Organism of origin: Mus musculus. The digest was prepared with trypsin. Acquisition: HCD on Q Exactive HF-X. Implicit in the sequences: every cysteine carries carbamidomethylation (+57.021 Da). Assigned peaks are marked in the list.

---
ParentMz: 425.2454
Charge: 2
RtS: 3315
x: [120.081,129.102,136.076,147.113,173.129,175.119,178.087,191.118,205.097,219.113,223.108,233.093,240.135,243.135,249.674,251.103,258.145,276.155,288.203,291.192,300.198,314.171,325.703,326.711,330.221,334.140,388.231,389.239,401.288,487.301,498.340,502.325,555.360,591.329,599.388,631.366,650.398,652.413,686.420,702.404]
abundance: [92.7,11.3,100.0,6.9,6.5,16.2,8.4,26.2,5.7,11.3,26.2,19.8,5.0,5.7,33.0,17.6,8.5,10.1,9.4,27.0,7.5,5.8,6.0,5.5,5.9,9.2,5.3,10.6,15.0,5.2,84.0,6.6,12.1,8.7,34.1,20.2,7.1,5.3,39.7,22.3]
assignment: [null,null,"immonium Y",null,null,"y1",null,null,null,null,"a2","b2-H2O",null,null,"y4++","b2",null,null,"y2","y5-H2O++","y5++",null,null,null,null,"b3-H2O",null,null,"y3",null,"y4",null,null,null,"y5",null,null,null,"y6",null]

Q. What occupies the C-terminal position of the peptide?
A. Arginine [R].

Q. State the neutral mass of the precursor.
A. Subtract 1.00728 from the m/z and multiply the result by 2: 848.476 Da.

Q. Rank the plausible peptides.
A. {"YSTPLIR": "99%"}

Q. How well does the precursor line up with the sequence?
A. theoretical_mz=425.2451; error=+0.8 ppm.

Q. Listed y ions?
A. y1, y2, y3, y4, y5 and y6.

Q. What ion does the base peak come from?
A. The peak at m/z 136.076 belongs to immonium Y, i.e. the immonium ion of tyrosine.